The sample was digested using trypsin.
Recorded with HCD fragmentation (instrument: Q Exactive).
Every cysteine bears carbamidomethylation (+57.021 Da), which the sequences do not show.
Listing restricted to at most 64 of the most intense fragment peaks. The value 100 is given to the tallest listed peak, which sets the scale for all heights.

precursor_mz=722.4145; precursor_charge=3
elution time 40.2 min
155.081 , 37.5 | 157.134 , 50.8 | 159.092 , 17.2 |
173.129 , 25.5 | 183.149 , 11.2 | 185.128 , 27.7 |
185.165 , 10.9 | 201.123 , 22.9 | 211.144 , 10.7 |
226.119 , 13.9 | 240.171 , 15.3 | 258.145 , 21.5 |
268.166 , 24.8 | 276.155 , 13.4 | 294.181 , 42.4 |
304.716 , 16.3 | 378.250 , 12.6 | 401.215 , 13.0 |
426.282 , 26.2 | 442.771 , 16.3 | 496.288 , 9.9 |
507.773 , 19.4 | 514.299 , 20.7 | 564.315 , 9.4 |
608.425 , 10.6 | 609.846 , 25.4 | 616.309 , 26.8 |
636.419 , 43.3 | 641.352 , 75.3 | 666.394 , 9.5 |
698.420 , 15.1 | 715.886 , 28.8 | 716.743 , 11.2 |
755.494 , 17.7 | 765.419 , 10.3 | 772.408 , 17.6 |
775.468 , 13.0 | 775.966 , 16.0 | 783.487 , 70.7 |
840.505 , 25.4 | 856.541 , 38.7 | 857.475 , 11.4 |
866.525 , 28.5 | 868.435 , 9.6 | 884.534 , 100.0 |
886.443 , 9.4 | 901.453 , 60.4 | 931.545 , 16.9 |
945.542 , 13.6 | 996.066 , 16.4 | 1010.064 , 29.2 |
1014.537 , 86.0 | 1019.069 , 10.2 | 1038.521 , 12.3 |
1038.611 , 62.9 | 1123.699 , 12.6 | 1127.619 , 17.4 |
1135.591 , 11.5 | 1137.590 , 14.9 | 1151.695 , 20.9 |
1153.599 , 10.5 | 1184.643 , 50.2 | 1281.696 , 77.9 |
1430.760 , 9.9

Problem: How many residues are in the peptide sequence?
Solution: The peptide is 19 residues long.

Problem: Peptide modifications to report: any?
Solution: Nope.

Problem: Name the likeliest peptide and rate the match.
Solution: VGIRPIFTPGIIERPGWEK 99%

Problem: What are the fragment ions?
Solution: {"b_8+": 884.53, "y_8+": 1014.54, "y_11+": 1281.70, "y_11++": 641.35, "b_7+": 783.49, "b_10+": 1038.61, "y_7+": 901.45, "y_10+": 1184.64, "b_6+": 636.42, "a_8+": 856.54, "int(PG)": 155.08, "b_18++": 1010.06, "b_8-H2O+": 866.53, "y_5+": 616.31, "b_4+": 426.28, "int(PGI)": 268.17, "y_2-H2O+": 258.15, "b_11+": 1151.70, "y_8++": 507.77, "a_7+": 755.49, "y_6+": 772.41, "y_9+": 1127.62, "W immonium": 159.09, "y_17-H2O++": 996.07, "b_8++": 442.77, "b_14++ 13C": 775.97, "b_17++": 945.54, "y_2+": 276.16, "b_14++": 775.47, "a_11+": 1123.70, "int(PI-CO)": 183.15, "prec-NH3+++": 716.74, "int(PI)": 211.14, "a_6+": 608.43, "int(IERP)": 496.29, "int(PGIIER)": 666.39, "y_9++": 564.32}

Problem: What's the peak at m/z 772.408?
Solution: m/z 772.408 is due to y_6+, that is, the last 6 residues (RPGWEK), charge 1+.

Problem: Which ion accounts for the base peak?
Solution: The m/z 884.534 peak is b_8+, meaning the first 8 residues (VGIRPIFT), charge 1+.

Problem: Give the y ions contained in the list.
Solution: y2, y5, y6, y7, y8, y9, y10 and y11.